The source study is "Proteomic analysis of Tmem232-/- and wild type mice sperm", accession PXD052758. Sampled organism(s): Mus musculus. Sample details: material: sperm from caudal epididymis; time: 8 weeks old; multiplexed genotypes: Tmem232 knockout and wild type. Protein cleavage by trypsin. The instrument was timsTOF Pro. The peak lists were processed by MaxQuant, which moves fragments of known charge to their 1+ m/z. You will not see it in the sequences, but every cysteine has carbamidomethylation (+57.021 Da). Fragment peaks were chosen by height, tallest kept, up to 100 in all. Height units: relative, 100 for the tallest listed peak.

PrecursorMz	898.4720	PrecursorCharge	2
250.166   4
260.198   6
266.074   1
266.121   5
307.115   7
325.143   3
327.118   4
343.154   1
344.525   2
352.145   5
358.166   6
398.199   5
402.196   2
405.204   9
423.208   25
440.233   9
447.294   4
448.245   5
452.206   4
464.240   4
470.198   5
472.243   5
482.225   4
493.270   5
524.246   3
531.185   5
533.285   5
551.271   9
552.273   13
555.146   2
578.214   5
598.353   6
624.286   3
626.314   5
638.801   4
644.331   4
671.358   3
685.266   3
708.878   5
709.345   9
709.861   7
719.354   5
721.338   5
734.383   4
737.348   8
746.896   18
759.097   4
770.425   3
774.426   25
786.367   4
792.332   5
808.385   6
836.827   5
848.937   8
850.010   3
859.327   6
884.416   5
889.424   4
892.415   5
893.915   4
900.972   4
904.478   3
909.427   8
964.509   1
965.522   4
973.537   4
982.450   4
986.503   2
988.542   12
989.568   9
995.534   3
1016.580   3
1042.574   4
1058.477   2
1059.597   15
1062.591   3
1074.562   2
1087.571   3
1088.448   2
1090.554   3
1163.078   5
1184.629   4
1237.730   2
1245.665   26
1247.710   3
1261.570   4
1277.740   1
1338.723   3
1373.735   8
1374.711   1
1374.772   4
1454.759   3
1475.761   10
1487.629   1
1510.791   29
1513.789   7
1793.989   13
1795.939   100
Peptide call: VWHQWATIIQATWR
Confidence in the match: near certain, 99%
Mods: none; Molecular formula: C86H122N24O19; Theoretical neutral mass: 1794.9318 Da; Intensity explained: 51%; Backbone bonds with an ion: 9 of 13; Protein: IQ domain-containing protein N (Iqcn, A0A1D5RMD1); Precursor neutral mass: 1794.929 Da; Residues whose order the peaks leave open: I9-Q10, A11-R14
Annotated peaks:
b3-H2O 405.204
b3 423.208
WHQ internal 452.206
y4 533.285
b4 551.271
b12-NH3++ 709.861
b5-H2O 719.354
b5 737.348
y12-H2O++ 746.896
y6 774.426
b6 808.385
y13++ 848.937
b7-NH3 892.415
b7 909.427
y8 988.542
y9-NH3 1042.574
y9 1059.597
y10 1245.665
y11 1373.735
y12 1510.791
precursor 1795.939